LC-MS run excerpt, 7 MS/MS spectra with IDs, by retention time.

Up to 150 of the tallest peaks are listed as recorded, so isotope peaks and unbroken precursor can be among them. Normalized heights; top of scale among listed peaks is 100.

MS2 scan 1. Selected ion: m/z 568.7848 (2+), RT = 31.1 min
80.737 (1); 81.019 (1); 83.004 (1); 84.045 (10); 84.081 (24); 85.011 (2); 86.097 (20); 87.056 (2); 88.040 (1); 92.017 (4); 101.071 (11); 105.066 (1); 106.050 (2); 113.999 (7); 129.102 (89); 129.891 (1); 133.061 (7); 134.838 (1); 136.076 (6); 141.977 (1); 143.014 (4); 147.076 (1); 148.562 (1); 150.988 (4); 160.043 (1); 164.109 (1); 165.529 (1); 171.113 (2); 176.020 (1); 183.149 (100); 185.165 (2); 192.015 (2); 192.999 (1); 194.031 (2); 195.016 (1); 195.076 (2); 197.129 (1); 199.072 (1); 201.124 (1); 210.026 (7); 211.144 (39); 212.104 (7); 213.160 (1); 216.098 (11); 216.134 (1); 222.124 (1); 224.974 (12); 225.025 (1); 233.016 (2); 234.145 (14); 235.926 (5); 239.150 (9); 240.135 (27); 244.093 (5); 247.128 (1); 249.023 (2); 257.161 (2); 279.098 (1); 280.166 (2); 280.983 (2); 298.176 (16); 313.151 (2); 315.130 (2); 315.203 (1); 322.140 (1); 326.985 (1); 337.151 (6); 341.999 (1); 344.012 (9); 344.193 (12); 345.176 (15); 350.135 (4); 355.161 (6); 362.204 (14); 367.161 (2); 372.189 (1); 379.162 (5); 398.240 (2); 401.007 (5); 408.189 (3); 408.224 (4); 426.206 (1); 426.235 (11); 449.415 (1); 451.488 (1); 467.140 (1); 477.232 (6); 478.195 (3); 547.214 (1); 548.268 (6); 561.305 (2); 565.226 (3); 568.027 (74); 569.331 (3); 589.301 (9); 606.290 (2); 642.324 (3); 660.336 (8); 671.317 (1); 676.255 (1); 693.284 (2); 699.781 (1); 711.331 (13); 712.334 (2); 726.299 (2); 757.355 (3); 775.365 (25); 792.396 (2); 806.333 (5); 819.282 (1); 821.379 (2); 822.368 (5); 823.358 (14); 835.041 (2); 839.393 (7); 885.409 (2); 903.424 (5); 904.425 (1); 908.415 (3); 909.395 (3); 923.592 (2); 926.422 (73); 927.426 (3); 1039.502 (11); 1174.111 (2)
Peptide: PLSQYADQKS
P(correct): 0.99
Modified residues: none
Matched intensity: 58%
Protein: Carboxylic ester hydrolase (A0A0K1YW83)
Annotation:
- y1, 106.050
- y2, 234.145
- y3, 362.204
- y4, 477.232
- y5, 548.268
- y6, 711.331
- y7, 839.393
- y8, 926.422
- y9, 1039.502
- b2, 211.144
- b3, 298.176
- b4, 426.235
- b5, 589.301
- b6, 660.336
- b7, 775.365
- b8, 903.424
- y1-H2O, 88.040
- y2-H2O, 216.134
- y3-H2O, 344.193
- y3-NH3, 345.176
- y7-H2O, 821.379
- y7-NH3, 822.368
- y8-H2O, 908.415
- y8-NH3, 909.395
- b3-H2O, 280.166
- b4-H2O, 408.224
- b6-H2O, 642.324
- b7-H2O, 757.355
- b8-H2O, 885.409
- a2, 183.149
- a4, 398.240
- a5, 561.305
- int(LS), 201.124
- int(SQ), 216.098
- int(DQ), 244.093
- int(QK), 257.161
- int(ADQ), 315.130
- int(YAD), 350.135
- int(DQK), 372.189
- int(SQY), 379.162
- int(QYAD), 478.195
- imm(Q-NH3), 84.045
- imm(K-NH3), 84.081
- imm(L/I), 86.097
- imm(Q), 101.071
- imm(Y), 136.076
- y6+i, 712.334
- b8+i, 904.425
- y8+i, 927.426

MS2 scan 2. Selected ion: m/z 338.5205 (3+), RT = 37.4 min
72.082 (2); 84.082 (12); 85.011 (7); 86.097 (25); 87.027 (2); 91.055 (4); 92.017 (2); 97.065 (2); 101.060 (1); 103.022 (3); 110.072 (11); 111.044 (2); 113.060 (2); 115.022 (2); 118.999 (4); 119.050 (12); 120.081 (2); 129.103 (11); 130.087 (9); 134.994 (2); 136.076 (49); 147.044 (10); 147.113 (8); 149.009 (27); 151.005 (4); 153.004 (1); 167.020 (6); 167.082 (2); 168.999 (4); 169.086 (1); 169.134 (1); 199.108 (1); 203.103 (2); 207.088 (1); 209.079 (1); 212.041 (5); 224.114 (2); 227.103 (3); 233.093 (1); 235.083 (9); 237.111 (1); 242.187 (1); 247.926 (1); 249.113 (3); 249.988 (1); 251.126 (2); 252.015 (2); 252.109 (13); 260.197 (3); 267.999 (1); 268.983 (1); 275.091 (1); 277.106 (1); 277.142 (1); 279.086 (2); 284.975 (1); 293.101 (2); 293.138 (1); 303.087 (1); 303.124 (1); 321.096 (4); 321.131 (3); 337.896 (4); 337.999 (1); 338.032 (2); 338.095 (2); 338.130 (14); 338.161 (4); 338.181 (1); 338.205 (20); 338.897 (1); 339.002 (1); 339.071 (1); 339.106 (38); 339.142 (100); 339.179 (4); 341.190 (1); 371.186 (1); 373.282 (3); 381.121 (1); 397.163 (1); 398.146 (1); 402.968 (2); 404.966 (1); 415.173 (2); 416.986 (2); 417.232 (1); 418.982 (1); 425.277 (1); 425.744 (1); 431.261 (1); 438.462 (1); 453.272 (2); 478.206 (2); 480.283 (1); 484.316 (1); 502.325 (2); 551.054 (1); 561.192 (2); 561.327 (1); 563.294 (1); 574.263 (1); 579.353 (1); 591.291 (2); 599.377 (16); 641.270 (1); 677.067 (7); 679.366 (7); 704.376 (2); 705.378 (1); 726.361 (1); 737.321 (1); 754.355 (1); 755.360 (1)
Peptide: YNHPELLK
P(correct): 0.99
Modified residues: none
Matched intensity: 29%
Annotation:
- y1, 147.113
- y2, 260.197
- y3, 373.282
- y4, 502.325
- y5, 599.377
- y7(2+), 425.744
- b3, 415.173
- b5, 641.270
- b6, 754.355
- y1-H2O, 129.103
- y1-NH3, 130.087
- y2-H2O, 242.187
- y4-H2O, 484.316
- y7-NH3(2+), 417.232
- b3-H2O, 397.163
- b3-NH3, 398.146
- b6-NH3, 737.321
- a6, 726.361
- int(PELL), 453.272
- int(NHPE), 478.206
- imm(K-NH3), 84.082
- imm(L/I), 86.097
- imm(H), 110.072
- imm(Y), 136.076
- b6+i, 755.360

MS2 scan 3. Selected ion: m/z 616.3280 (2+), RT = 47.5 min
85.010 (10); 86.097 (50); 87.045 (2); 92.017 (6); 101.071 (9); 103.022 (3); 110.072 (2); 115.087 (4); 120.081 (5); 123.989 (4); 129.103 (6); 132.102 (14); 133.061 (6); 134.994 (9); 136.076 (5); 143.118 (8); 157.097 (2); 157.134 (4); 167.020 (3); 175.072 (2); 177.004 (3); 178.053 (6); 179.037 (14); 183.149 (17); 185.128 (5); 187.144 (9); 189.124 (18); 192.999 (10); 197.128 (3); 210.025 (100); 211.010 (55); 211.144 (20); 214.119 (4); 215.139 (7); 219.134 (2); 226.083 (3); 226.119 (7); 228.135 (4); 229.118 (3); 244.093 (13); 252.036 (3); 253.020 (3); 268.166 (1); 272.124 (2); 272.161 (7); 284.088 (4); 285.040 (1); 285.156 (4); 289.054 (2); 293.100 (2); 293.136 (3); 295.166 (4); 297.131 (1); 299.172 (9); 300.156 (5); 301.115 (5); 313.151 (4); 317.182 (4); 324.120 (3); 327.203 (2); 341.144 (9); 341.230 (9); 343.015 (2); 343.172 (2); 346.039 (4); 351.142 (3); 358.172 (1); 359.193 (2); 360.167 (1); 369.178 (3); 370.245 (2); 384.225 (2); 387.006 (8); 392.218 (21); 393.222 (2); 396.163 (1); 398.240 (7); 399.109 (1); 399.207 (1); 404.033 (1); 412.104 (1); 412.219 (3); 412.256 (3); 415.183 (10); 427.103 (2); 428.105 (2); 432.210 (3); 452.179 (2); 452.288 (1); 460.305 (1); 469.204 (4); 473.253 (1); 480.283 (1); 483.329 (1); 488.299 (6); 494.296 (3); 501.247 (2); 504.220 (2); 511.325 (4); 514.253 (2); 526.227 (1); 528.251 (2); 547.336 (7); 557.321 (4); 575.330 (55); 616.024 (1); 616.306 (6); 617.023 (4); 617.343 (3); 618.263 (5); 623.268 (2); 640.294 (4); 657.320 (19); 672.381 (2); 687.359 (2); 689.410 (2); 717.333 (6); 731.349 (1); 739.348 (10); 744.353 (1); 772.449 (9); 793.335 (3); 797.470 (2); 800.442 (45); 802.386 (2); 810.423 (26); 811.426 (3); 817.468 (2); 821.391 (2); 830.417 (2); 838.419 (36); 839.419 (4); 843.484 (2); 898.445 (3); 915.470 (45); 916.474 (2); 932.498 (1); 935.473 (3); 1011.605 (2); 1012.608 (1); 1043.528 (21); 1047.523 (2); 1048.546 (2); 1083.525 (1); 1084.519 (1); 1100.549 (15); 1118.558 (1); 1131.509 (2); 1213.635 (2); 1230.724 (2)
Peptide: IARFSPQDQGL
P(correct): 0.99
Modified residues: none
Matched intensity: 40%
Protein: Basement membrane-specific heparan sulfate proteoglycan core protein (GEV33_012193, A0A8J6HA11)
Annotation:
- y1, 132.102
- y2, 189.124
- y3, 317.182
- y4, 432.210
- y6, 657.320
- y7, 744.353
- y9, 1047.523
- y10, 1118.558
- b2, 185.128
- b3, 341.230
- b4, 488.299
- b5, 575.330
- b6, 672.381
- b7, 800.442
- b8, 915.470
- b9, 1043.528
- b10, 1100.549
- y3-H2O, 299.172
- y3-NH3, 300.156
- y4-NH3, 415.183
- y6-NH3, 640.294
- b5-H2O, 557.321
- b8-NH3, 898.445
- b10-NH3, 1083.525
- a2, 157.134
- a4, 460.305
- a5, 547.336
- a7, 772.449
- int(DQG), 301.115
- int(SPQ), 313.151
- int(PQD), 341.144
- int(PQDQ), 469.204
- int(PQDQG), 526.227
- imm(L/I), 86.097
- imm(Q), 101.071
- imm(F), 120.081
- b8+i, 916.474
- b10-NH3+i, 1084.519

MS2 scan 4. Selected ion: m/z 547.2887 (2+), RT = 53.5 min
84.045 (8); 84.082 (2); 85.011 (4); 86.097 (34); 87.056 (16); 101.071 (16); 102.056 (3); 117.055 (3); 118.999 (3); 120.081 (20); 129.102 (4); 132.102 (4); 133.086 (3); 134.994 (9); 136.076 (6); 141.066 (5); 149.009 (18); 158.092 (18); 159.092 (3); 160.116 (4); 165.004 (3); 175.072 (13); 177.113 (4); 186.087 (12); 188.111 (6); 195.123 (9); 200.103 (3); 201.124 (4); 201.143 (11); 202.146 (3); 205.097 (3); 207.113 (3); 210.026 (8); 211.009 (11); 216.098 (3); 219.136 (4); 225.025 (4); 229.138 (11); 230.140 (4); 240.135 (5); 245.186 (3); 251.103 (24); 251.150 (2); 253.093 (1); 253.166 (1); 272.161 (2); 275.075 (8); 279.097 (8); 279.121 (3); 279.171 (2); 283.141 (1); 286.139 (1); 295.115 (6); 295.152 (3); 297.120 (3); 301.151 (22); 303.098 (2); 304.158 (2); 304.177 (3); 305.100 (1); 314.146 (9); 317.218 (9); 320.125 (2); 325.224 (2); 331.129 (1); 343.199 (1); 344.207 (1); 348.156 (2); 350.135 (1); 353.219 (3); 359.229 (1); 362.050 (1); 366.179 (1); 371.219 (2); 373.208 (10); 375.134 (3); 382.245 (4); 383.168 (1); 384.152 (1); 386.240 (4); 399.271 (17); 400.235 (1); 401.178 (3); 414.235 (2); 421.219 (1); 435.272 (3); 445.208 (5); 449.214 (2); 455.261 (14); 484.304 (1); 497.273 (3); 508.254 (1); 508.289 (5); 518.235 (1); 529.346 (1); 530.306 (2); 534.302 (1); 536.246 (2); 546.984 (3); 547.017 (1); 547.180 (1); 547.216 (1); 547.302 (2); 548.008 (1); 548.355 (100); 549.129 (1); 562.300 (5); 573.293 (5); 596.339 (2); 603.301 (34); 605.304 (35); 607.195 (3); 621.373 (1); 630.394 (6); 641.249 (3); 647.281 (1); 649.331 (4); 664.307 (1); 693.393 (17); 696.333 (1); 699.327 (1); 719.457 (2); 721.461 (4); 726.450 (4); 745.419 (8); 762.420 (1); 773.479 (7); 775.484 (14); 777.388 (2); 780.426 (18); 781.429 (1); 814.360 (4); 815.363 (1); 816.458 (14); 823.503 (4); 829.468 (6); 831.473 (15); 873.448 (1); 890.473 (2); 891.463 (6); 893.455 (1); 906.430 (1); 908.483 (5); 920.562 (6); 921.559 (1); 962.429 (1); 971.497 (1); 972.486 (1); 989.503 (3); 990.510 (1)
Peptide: NAQSPVDHLL
P(correct): 0.99
Modified residues: none
Matched intensity: 22%
Protein: Enoyl reductase (ER) domain-containing protein (GEV33_014167, A0A8J6H7D6)
Annotation:
- y1, 132.102
- y2, 245.186
- y3, 382.245
- y4, 497.273
- y5, 596.339
- y6, 693.393
- y7, 780.426
- y8, 908.483
- b2, 186.087
- b3, 314.146
- b4, 401.178
- y7-H2O, 762.420
- y8-H2O, 890.473
- y8-NH3, 891.463
- b3-NH3, 297.120
- b4-H2O, 383.168
- b4-NH3, 384.152
- a1, 87.056
- a2, 158.092
- int(DHL), 366.179
- int(PVDH), 449.214
- int(PVDHL), 562.300
- imm(Q-NH3), 84.045
- imm(L/I), 86.097
- imm(Q), 101.071
- y7+i, 781.429

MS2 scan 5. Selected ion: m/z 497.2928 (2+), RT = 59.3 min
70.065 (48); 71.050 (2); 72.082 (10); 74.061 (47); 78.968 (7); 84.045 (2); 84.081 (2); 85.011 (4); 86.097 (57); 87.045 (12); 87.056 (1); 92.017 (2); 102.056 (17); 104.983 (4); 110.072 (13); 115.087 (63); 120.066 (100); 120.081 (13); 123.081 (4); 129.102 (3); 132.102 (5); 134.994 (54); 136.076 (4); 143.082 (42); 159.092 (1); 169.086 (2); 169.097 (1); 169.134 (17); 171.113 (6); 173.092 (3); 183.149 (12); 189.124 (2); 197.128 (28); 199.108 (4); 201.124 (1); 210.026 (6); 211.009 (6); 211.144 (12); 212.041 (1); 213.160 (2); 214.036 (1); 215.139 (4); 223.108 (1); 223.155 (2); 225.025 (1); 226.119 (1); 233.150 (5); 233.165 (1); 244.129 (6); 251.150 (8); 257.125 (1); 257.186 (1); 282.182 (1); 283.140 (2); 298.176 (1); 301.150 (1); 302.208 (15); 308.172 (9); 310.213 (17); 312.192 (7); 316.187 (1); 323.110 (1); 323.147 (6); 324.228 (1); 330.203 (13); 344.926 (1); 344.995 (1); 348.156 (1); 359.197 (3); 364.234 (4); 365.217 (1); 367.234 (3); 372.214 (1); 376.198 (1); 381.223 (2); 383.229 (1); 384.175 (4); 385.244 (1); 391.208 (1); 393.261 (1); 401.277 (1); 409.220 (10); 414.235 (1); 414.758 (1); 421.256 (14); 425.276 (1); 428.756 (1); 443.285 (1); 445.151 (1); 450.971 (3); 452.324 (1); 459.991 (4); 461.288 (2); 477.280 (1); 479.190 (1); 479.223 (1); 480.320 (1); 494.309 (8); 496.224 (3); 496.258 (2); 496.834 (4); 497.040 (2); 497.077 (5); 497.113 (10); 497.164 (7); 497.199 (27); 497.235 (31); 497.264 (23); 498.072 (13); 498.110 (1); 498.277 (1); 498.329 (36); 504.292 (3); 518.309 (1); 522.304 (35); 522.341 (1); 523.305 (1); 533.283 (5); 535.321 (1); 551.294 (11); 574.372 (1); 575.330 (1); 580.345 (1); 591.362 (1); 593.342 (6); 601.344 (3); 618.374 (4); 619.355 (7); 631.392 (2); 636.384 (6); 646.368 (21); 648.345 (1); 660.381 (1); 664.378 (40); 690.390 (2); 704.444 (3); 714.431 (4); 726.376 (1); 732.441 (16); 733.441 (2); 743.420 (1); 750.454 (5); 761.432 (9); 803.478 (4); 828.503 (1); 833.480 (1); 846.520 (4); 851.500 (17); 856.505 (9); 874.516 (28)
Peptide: AATGLHLPLT
P(correct): 0.99
Modified residues: none
Matched intensity: 56%
Protein: Short/branched chain specific acyl-CoA dehydrogenase, mitochondrial (GEV33_007021, A0A8J6HBH8)
Annotation:
- y1, 120.066
- y2, 233.150
- y3, 330.203
- y4, 443.285
- y5, 580.345
- y7, 750.454
- y8, 851.500
- b2, 143.082
- b3, 244.129
- b4, 301.150
- b5, 414.235
- b6, 551.294
- b7, 664.378
- b8, 761.432
- b8(2+), 381.223
- b9, 874.516
- y1-H2O, 102.056
- y2-H2O, 215.139
- y3-H2O, 312.192
- y4-H2O, 425.276
- y7-H2O, 732.441
- b3-H2O, 226.119
- b4-H2O, 283.140
- b6-H2O, 533.283
- b7-H2O, 646.368
- b8-H2O, 743.420
- b8-H2O(2+), 372.214
- b9-H2O, 856.505
- b9-H2O(2+), 428.756
- a2, 115.087
- a7, 636.384
- a8, 733.441
- a9, 846.520
- int(GL), 171.113
- int(AT), 173.092
- int(LP-CO), 183.149
- int(LP), 211.144
- int(LH-CO), 223.155
- int(LH), 251.150
- int(GLH), 308.172
- int(LPL), 324.228
- int(LHL), 364.234
- int(TGLH), 409.220
- int(GLHL), 421.256
- int(LHLP), 461.288
- imm(P), 70.065
- imm(T), 74.061
- imm(L/I), 86.097
- imm(H), 110.072

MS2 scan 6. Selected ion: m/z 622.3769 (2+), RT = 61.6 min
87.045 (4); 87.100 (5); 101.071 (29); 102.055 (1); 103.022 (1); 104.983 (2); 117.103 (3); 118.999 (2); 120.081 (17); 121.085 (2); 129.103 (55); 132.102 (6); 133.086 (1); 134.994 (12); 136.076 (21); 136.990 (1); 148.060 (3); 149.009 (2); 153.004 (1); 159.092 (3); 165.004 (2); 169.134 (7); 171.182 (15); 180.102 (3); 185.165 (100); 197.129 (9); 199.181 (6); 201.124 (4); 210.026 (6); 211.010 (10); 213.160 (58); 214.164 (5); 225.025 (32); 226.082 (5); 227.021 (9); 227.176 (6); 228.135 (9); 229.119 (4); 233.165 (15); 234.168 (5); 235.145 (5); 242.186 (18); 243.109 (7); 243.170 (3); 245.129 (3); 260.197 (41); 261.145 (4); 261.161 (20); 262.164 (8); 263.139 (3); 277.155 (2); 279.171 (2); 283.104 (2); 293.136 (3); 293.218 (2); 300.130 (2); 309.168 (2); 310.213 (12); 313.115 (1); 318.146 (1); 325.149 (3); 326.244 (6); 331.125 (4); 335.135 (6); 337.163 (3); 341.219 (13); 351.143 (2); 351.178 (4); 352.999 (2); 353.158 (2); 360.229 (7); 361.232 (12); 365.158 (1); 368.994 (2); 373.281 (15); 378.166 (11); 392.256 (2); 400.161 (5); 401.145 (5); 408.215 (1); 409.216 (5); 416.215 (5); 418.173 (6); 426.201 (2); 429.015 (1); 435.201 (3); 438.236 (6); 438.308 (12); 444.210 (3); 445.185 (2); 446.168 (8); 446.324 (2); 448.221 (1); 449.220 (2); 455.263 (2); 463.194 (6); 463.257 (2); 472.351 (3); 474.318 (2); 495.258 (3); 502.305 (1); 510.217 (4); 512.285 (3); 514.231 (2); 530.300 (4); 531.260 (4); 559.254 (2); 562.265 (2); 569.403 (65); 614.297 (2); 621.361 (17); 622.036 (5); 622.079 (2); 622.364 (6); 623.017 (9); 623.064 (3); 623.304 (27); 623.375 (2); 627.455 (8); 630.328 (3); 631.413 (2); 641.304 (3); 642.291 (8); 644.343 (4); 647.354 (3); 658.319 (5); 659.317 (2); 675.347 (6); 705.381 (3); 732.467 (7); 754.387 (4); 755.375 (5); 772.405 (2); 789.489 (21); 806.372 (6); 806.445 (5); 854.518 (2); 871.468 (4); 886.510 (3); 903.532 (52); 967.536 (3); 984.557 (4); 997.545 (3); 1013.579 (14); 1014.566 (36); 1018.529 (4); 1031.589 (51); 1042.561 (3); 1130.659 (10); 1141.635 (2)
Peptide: IVQNGYPVLKL
P(correct): 0.99
Modified residues: none
Matched intensity: 54%
Protein: Laminin G domain-containing protein (GEV33_008051, A0A8J6HHD1)
Annotation:
- y1, 132.102
- y2, 260.197
- y3, 373.281
- y4, 472.351
- y5, 569.403
- y6, 732.467
- y7, 789.489
- y8, 903.532
- y9, 1031.589
- y10, 1130.659
- b2, 213.160
- b3, 341.219
- b4, 455.263
- b5, 512.285
- b6, 675.347
- b7, 772.405
- b8, 871.468
- b9, 984.557
- y2-H2O, 242.186
- y2-NH3, 243.170
- y8-NH3, 886.510
- y9-NH3, 1014.566
- b4-NH3, 438.236
- b5-NH3, 495.258
- b6-NH3, 658.319
- b7-H2O, 754.387
- b7-NH3, 755.375
- b9-NH3, 967.536
- a2, 185.165
- a6, 647.354
- int(PV-CO), 169.134
- int(PV), 197.129
- int(VQ), 228.135
- int(QN), 243.109
- int(QNG), 300.130
- int(PVL), 310.213
- int(GYP), 318.146
- int(NGY), 335.135
- int(PVLK), 438.308
- int(QNGY), 463.194
- imm(Q), 101.071
- imm(Y), 136.076
- b2+i, 214.164
- b6-NH3+i, 659.317

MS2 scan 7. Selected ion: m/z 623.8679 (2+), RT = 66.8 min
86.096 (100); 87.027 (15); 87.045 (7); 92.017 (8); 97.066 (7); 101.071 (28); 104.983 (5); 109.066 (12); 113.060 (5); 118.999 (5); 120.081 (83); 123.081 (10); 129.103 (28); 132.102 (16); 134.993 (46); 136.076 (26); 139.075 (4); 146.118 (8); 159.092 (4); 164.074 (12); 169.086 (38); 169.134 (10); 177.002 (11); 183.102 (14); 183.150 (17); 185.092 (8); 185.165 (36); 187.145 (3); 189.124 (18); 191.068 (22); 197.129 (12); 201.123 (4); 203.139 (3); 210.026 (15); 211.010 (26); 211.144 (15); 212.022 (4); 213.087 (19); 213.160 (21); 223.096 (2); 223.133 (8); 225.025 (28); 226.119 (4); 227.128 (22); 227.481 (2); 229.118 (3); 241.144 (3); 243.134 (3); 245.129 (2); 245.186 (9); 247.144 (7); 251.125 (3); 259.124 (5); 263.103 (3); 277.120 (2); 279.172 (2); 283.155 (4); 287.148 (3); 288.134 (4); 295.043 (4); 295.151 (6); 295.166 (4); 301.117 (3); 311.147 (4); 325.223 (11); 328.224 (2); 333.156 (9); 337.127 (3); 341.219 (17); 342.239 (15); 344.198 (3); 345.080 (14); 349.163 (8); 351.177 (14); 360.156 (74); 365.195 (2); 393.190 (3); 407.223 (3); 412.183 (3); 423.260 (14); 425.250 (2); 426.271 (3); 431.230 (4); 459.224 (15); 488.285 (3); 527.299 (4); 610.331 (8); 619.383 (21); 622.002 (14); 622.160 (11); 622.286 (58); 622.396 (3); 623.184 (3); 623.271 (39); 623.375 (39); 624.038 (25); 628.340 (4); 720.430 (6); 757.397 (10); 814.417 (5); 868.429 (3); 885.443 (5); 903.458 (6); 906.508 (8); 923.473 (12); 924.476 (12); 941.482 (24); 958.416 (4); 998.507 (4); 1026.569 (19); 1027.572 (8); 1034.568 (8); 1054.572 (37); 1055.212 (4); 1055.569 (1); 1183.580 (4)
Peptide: IVQWTPVKYL
P(correct): 0.99
Modified residues: none
Matched intensity: 23%
Protein: Multifunctional fusion protein (GEV33_008301, A0A8J6LI58)
Annotation:
- y1, 132.102
- y2, 295.166
- y3, 423.260
- y5, 619.383
- y6, 720.430
- y7, 906.508
- y8, 1034.568
- b2, 213.160
- b3, 341.219
- b4, 527.299
- b5, 628.340
- b5-H2O, 610.331
- a2, 185.165
- int(PVK), 325.223
- int(TPVK), 426.271
- int(PVKY), 488.285
- imm(L/I), 86.096
- imm(Q), 101.071
- imm(Y), 136.076
- imm(W), 159.092

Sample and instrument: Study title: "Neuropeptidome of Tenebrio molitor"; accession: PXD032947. The sample originates from Tenebrio molitor. Peptidomic survey of neuropeptides, neuropeptide-like peptides and protein hormones in the central nervous system of the mealworm beetle, combining transcriptome-based precursor prediction with mass spectrometry. This deposited run is a nanoLC-MS/MS analysis of a nervous tissue extract for peptide identification, without experimental groups. Sample preparation did not include digestion with a protease. Source instrument: Q Exactive.